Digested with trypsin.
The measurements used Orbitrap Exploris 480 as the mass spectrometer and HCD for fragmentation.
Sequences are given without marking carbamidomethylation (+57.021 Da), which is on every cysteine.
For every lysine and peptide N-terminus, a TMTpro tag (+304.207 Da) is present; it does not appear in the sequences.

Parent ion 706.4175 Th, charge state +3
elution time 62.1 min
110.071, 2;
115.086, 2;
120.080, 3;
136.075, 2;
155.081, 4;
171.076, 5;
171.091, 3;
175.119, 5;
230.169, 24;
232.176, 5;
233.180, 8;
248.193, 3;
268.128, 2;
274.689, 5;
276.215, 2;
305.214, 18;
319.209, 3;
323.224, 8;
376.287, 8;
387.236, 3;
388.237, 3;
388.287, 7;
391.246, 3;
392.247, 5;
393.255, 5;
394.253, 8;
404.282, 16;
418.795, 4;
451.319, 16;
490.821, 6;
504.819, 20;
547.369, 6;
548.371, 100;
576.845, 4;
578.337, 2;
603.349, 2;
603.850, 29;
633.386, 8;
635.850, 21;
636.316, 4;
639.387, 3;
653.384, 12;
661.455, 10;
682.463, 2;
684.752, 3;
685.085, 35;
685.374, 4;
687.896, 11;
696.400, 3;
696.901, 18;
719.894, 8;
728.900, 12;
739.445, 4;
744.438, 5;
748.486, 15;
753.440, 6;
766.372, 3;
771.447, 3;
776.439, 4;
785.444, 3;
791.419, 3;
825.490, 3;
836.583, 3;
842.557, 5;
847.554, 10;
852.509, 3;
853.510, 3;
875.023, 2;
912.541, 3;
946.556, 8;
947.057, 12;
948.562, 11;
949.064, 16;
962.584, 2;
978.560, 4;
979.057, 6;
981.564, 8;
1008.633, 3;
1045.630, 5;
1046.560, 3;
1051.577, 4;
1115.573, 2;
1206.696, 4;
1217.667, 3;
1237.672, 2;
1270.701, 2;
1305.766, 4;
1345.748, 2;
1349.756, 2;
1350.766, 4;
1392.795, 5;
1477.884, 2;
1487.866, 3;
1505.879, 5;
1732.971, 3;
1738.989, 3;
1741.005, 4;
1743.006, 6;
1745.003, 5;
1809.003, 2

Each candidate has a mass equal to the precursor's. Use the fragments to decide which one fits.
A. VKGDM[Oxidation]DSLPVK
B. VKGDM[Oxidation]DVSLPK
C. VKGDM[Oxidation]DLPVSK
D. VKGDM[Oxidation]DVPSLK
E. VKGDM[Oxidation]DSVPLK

Best fit: B
Compare the matched b and y ions: 11 for A, 17 for B, 12 for C, 13 for D and 13 for E.

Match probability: 99%
What each peak is:
ion	m/z
y2++	274.689
whole tag	305.214
a1+	376.287
b1+	404.282
b2++	418.795
y1+	451.319
b4++	504.819
y2+	548.371
b5++	578.337
b6++	635.850
y3+	661.455
p-CH4SO+++	685.085
b8-H2O++	719.894
b8++	728.900
y4+	748.486
b9-H2O++	776.439
b9++	785.444
b2+	836.583
y5+	847.554
y6+	962.584
b4+	1008.633
b6-CH4SO+	1206.696
y9-CH4SO+	1217.667
b6+	1270.701
b7-CH4SO+	1305.766
b8-CH4SO+	1392.795
b9-CH4SO+	1505.879